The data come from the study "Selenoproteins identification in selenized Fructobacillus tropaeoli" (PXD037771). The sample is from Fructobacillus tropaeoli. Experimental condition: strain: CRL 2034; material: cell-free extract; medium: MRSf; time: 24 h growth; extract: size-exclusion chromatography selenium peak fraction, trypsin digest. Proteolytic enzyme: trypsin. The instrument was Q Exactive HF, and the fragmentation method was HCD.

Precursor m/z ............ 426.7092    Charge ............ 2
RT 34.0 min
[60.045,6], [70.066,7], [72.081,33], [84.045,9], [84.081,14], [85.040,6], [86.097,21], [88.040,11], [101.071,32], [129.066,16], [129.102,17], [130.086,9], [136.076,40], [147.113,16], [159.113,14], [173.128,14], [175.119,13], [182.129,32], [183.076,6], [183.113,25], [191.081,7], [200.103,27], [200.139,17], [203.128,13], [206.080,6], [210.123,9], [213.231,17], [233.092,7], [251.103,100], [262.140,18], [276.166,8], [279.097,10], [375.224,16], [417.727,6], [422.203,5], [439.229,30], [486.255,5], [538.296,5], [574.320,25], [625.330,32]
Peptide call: DYAQIDK
Confidence: 95%
Mods: none
Molecular formula: C37H57N9O14
Precursor error: +1.6 ppm
Share of listed intensity explained: 49%
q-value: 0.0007
From protein: Transcriptional regulator MraZ (mraZ, A0A3F3GYQ7)
Protein positions: 95-101
Organism: Fructobacillus tropaeoli
Measured neutral mass: 851.404 Da
Residues whose order the peaks leave open: D1-Y2, A3-Q4
Identified fragments:
147.11	y(1)
262.14	y(2)
375.22	y(3)
574.32	y(5)
279.10	b(2)
129.10	y(1)-H2O
130.09	y(1)-NH3
486.26	y(4)-NH3
88.04	a(1)
251.10	a(2)
84.05	Q-NH3 immonium
84.08	K-NH3 immonium
86.10	L/I immonium
101.07	Q immonium
136.08	Y immonium